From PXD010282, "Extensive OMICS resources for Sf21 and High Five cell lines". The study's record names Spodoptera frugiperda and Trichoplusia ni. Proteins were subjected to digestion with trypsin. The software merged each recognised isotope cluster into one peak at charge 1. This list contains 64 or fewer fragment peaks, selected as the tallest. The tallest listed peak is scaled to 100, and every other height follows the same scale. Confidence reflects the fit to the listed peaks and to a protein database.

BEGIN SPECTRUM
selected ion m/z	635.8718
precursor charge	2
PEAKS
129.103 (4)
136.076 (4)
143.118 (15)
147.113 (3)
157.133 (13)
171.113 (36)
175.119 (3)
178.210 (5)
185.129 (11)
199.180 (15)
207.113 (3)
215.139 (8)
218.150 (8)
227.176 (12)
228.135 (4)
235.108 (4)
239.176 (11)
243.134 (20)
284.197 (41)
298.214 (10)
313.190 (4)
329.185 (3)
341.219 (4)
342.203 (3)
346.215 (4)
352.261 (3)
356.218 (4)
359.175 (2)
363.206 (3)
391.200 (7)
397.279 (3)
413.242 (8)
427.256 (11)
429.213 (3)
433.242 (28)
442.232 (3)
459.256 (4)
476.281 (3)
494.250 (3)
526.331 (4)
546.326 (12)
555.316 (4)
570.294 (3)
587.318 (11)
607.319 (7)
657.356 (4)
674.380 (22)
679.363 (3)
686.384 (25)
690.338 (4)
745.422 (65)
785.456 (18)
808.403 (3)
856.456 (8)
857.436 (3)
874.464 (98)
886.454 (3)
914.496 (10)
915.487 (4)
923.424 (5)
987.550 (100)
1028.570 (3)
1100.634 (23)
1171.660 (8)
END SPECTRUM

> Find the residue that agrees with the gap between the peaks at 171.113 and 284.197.
Peak-to-peak difference 113.084; matches leucine or isoleucine (L/I), residue mass 113.084.

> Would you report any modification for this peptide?
The answer is no.

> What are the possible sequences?
VAILEAQLSQAK, almost certain, 99%

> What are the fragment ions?
147.11: y1, 218.15: y2, 433.24: y4, 546.33: y5, 674.38: y6, 745.42: y7, 874.46: y8, 987.55: y9, 1100.63: y10, 1171.66: y11, 171.11: b2, 284.20: b3, 397.28: b4, 129.10: y1-18, 329.19: y3-17, 657.36: y6-17, 856.46: y8-18, 857.44: y8-17, 143.12: a2, 157.13: int AI-28, 185.13: int AI, 199.18: int IL-28, 215.14: int LE-28, 227.18: int IL, 243.13: int LE, 298.21: int AIL, 313.19: int AQL, 356.22: int ILE, 427.26: int AILE, 442.23: int LEAQ

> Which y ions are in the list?
y1, y2, y4, y5, y6, y7, y8, y9, y10 and y11.

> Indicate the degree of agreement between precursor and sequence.
m/z calculated: 635.8719. Resulting error: -0.2 ppm.

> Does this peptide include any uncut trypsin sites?
There are none.

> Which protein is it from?
Tropomyosin-1, isoforms 33/34 isoform X5 (LOC118273938, A0A9R0ENM7, Spodoptera frugiperda), residues 266 to 277; number of other genes with the same peptide: 1.